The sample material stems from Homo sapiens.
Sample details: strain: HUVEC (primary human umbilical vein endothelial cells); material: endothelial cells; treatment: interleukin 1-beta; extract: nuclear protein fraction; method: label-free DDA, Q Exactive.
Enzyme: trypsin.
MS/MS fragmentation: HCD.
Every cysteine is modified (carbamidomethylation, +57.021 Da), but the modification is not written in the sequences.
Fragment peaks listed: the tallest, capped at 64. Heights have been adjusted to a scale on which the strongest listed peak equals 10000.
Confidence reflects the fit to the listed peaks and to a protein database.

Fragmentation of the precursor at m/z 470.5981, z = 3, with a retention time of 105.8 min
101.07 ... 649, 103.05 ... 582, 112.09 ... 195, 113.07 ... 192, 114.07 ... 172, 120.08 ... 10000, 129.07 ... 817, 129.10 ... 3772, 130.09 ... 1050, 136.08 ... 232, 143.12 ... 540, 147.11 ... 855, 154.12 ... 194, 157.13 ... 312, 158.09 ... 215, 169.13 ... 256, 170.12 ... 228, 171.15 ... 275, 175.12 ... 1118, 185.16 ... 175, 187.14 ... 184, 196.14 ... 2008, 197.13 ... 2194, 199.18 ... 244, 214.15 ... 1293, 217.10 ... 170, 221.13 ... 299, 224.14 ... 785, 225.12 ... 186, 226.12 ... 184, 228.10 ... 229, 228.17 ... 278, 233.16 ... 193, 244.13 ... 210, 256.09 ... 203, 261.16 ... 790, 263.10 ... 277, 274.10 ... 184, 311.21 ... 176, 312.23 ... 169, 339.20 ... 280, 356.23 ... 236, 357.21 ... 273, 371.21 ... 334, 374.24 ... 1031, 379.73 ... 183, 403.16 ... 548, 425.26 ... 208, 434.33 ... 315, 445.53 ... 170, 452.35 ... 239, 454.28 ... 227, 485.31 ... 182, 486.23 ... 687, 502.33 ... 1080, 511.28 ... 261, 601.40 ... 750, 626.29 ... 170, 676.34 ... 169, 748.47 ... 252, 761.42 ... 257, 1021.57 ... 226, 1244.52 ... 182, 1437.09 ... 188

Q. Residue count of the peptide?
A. Residues: 12.

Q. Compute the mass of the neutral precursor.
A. Evaluating 3 × (m/z − 1.00728) gives 1408.772 Da.

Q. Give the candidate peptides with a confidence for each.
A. {"QIFN(+0.98)GTFVKLNK": "99%"}

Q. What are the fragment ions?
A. 120.08 F immonium, 129.10 y1-H2O, 214.15 a2, 502.33 y4, 130.09 y1-NH3, 374.24 y3, 147.11 y1, 261.16 y2, 224.14 b2-H2O, 601.40 y5, 486.23 b4-H2O, 101.07 a1, 371.21 b3-H2O, 228.17 int VK, 263.10 int FN(+0.98), 357.21 y3-NH3, 511.28 y9 2+, 748.47 y6, 356.23 y3-H2O, 1021.57 y9, 244.13 y2-NH3, 425.26 y7 2+, 256.09 int N(+0.98)GT-H2O, 225.12 b2-NH3, 274.10 int N(+0.98)GT, 485.31 y4-NH3